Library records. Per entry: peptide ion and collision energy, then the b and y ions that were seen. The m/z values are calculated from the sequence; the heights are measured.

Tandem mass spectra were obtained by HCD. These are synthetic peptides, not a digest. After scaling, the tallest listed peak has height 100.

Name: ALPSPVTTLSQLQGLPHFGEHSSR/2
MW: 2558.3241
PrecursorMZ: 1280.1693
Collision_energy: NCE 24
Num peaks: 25
175.119 10 y1
262.151 7 y2
349.183 8 y3
486.242 16 y4
672.306 19 y6
767.430 6 b8
819.374 16 y7
880.514 6 b9
947.482 5 y17 2+
967.546 5 b10
998.006 7 y18 2+
1053.486 88 y9
1095.604 9 b11
1096.066 23 y20 2+
1166.570 5 y10
1188.109 100 y22 2+
1223.592 30 y11
1336.747 12 b13
1351.650 17 y12
1393.769 8 b14
1464.734 11 y13
1506.853 31 b15
1679.825 10 y15
1740.964 5 b17
1888.033 6 b18

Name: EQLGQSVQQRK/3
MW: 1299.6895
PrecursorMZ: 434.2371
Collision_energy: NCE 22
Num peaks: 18
147.113 1 y1
216.140 1 y3 2+
258.108 4 b2
280.169 1 y4 2+
303.214 1 y2
329.703 2 y5 2+
371.193 1 b3
373.219 19 y6 2+
431.272 1 y3
437.249 7 y7 2+
465.759 100 y8 2+
522.301 59 y9 2+
559.331 2 y4
586.331 1 y10 2+
643.305 1 b6
658.399 1 y5
745.432 1 y6
930.512 1 y8

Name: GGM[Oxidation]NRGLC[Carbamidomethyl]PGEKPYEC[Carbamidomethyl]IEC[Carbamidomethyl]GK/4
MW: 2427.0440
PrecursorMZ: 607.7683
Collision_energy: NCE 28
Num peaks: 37
115.050 1 b2
147.113 1 y1
204.134 3 y2
262.086 1 b3
266.618 1 b5 2+
295.129 1 b6 2+
351.671 8 b7 2+
364.165 7 y3
383.665 1 y6 2+
431.687 9 b8 2+
480.213 1 b9 2+
493.208 7 y4
508.724 1 b10 2+
522.902 25 y13 3+
532.230 3 b5
576.246 6 y14 3+
578.244 2 y9 2+
589.251 4 b6
606.292 5 y5
642.292 4 y10 2+
684.982 1 y17 3+
702.335 23 b7
706.813 2 y11 2+
722.996 6 y18 3+
735.324 10 y12 2+
766.322 6 y6
772.008 4 y19 3+
783.850 100 y13 2+
831.872 1 b15 2+
862.366 8 b8
863.865 7 y14 2+
895.365 2 y7
911.887 1 b16 2+
920.407 1 y15 2+
1058.428 1 y8
1155.481 19 y9
1283.576 1 y10

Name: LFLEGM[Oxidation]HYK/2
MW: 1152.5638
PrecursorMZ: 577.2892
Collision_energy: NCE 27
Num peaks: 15
147.113 5 y1
261.160 72 b2
310.176 8 y2
374.244 9 b3
390.671 2 y6 2+
447.213 46 y7 2+
503.286 3 b4
520.747 44 y8 2+
594.270 3 y4
651.292 33 y5
780.334 48 y6
844.402 3 b7
893.419 100 y7
1007.466 3 b8
1040.487 14 y8

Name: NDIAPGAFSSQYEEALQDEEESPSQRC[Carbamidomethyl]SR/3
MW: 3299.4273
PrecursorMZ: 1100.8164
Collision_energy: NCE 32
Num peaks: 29
175.119 6 y1
230.077 78 b2
262.151 2 y2
343.161 100 b3
414.198 16 b4
422.182 2 y3
445.717 2 y7 2+
489.233 5 y8 2+
639.310 3 b7
682.797 8 y11 2+
804.339 3 y13 2+
860.881 3 y14 2+
873.410 5 b9
890.426 3 y7
896.400 6 y15 2+
960.442 4 b10
960.921 8 y16 2+
977.458 6 y8
1025.443 7 y17 2+
1106.501 5 y9
1106.974 15 y18 2+
1214.520 10 y20 2+
1258.036 19 y21 2+
1331.570 10 y22 2+
1364.586 9 y11
1367.088 4 y23 2+
1395.599 9 y24 2+
1444.125 42 y25 2+
1479.644 11 y26 2+

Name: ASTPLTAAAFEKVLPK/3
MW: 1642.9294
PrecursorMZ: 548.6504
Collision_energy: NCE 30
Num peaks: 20
147.113 42 y1
159.076 9 b2
244.166 55 y2
357.250 9 y3
430.766 2 y7 2+
466.284 7 y8 2+
501.803 8 y9 2+
537.321 16 y10 2+
584.413 8 y5
587.845 68 y11 2+
644.387 30 y12 2+
692.914 100 y13 2+
713.456 10 y6
743.437 15 y14 2+
786.953 3 y15 2+
860.524 11 y7
931.561 21 y8
1002.598 11 y9
1073.635 9 y10
1174.683 14 y11

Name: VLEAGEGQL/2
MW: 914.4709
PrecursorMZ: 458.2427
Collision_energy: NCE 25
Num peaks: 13
132.102 100 y1
213.160 78 b2
260.160 10 y2
317.182 17 y3
342.202 36 b3
413.239 27 b4
470.261 18 b5
503.246 10 y5
574.283 14 y6
599.304 45 b6
656.325 24 b7
703.326 15 y7
784.384 41 b8

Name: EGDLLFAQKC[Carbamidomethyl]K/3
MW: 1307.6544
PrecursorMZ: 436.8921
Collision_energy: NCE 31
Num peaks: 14
147.113 31 y1
282.152 5 y4 2+
307.143 14 y2
317.671 24 y5 2+
391.205 100 y6 2+
435.238 18 y3
447.747 73 y7 2+
504.289 25 y8 2+
561.802 10 y9 2+
563.297 24 y4
590.313 18 y10 2+
634.334 54 y5
781.403 31 y6
894.487 7 y7

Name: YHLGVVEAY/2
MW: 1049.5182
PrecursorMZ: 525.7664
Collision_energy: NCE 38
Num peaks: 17
182.081 100 y1
253.118 22 y2
285.655 1 b5 2+
301.130 49 b2
335.190 1 b6 2+
382.161 1 y3
399.711 1 b7 2+
414.214 22 b3
435.229 1 b8 2+
444.235 1 y8 2+
471.235 14 b4
481.229 1 y4
570.303 22 b5
580.298 1 y5
669.372 11 b6
798.414 8 b7
869.452 2 b8

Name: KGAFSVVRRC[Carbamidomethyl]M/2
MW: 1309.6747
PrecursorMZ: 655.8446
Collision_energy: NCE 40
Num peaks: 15
150.058 4 y1
186.124 16 b2
257.161 9 b3
404.229 5 b4
454.234 3 y7 2+
466.190 8 y3
491.261 3 b5
501.304 8 b9 2+
563.286 2 y9 2+
581.319 6 b10 2+
590.330 100 b6
591.797 5 y10 2+
622.291 2 y4
721.360 2 y5
907.460 4 y7

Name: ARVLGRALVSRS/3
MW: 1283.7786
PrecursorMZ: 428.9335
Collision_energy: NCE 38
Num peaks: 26
106.050 16 y1
220.653 1 b4 2+
224.629 1 y4 2+
228.146 38 b2
249.163 1 b5 2+
262.151 23 y2
281.171 2 y5 2+
316.690 1 y6 2+
327.214 100 b3
349.183 54 y3
362.732 17 b7 2+
394.741 4 y7 2+
419.275 48 b8 2+
423.251 48 y8 2+
440.298 32 b4
448.251 89 y4
468.809 29 b9 2+
479.793 61 y9 2+
497.319 29 b5
512.325 24 b10 2+
529.327 86 y10 2+
561.336 37 y5
632.373 33 y6
724.458 1 b7
837.542 1 b8
1023.642 1 b10

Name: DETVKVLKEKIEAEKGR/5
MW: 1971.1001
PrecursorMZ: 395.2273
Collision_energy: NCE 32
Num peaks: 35
175.119 100 y1
180.621 7 y3 2+
232.140 87 y2
245.077 29 b2
280.661 25 y5 2+
336.682 9 b6 2+
345.182 20 y6 2+
346.124 6 b3
348.197 6 b9 3+
360.235 75 y3
390.896 27 b10 3+
393.224 7 b7 2+
396.563 32 y10 3+
401.725 38 y7 2+
428.590 6 b11 3+
434.258 35 y11 3+
457.271 9 b8 2+
465.772 50 y8 2+
467.280 46 y12 3+
489.278 43 y4
509.979 48 y13 3+
521.793 22 b9 2+
530.293 40 y9 2+
543.002 10 y14 3+
560.315 92 y5
585.840 10 b10 2+
594.341 71 y10 2+
642.382 8 b11 2+
650.883 46 y11 2+
672.356 11 b6
689.358 62 y6
700.417 21 y12 2+
802.442 41 y7
930.537 11 y8
1059.579 10 y9

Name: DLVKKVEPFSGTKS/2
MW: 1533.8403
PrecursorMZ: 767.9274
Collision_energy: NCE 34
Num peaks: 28
106.050 3 y1
229.118 100 b2
234.145 34 y2
328.187 17 b3
335.193 8 y3
392.214 14 y4
456.282 3 b4
479.246 24 y5
540.290 5 y10 2+
584.377 19 b5
600.835 2 b11 2+
604.338 18 y11 2+
626.314 4 y6
653.872 13 y12 2+
683.445 21 b6
710.414 5 y13 2+
715.406 11 b13 2+
723.367 75 y7
812.488 33 b7
852.410 20 y8
951.478 33 y9
1056.609 6 b9
1079.573 49 y10
1143.641 5 b10
1200.662 4 b11
1207.668 24 y11
1301.710 6 b12
1306.737 3 y12